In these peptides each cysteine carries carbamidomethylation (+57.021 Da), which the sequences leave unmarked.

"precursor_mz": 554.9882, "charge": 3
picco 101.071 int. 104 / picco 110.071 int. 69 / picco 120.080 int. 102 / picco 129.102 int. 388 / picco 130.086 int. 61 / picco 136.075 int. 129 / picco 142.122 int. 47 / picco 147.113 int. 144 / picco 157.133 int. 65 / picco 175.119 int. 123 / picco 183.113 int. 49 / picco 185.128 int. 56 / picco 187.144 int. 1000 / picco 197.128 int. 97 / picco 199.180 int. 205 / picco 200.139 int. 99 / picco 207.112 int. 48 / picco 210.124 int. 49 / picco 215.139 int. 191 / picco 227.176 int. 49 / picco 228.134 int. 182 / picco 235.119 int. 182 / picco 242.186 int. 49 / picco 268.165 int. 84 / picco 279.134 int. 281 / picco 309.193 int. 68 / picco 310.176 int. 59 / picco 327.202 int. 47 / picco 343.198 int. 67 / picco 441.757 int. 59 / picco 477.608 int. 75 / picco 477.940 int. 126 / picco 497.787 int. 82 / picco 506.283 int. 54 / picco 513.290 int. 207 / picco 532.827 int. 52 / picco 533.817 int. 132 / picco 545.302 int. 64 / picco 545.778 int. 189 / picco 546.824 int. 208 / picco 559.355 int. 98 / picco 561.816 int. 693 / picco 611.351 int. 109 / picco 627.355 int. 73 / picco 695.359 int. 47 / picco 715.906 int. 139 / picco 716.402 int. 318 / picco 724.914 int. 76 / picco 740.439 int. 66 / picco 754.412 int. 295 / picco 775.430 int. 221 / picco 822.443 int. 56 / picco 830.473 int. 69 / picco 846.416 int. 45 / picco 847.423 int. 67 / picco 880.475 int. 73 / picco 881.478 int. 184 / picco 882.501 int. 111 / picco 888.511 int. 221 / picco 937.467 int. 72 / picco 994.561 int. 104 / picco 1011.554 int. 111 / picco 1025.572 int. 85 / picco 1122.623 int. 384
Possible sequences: {"TIQVVPHITDE(+14.02)IKR": "very likely, 85%"}
Mods: methylation on E11 | Chemical formula: C74H127N21O22 | Monoisotopic mass: 1661.9465 Da | Share of listed intensity explained: 53% | From protein: CTP synthase (pyrG, A0A2A6EDT4) | Residues: 113-126 | Taxon: Prevotella intermedia
Ion assignments: 175.119: y(1), 559.355: y(4), 775.430: y(6), 888.511: y(7), 1025.572: y(8), 513.290: y(8)++, 1122.623: y(9), 561.816: y(9)++, 611.351: y(10)++, 724.914: y(12)++, 215.139: b(2), 343.198: b(3), 200.139: y(3)-NH3++, 715.906: y(12)-H2O++, 716.402: y(12)-NH3++, 197.128: b(2)-H2O, 187.144: a(2), 228.134: QV internal, 235.119: PH internal, 242.186: IK internal, 327.202: QVV internal, 101.071: immonium Q, 110.071: immonium H

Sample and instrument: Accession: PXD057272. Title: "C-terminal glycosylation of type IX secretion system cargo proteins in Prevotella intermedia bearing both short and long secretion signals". Biological source: Prevotella intermedia ATCC 25611 = DSM 20706. The sample: strain: ATCC 25611; medium: brain-heart infusion and tryptic soy broth with hemin, vitamin K and cysteine; time: 24 h growth. Digested with trypsin. Run on Orbitrap Fusion Lumos.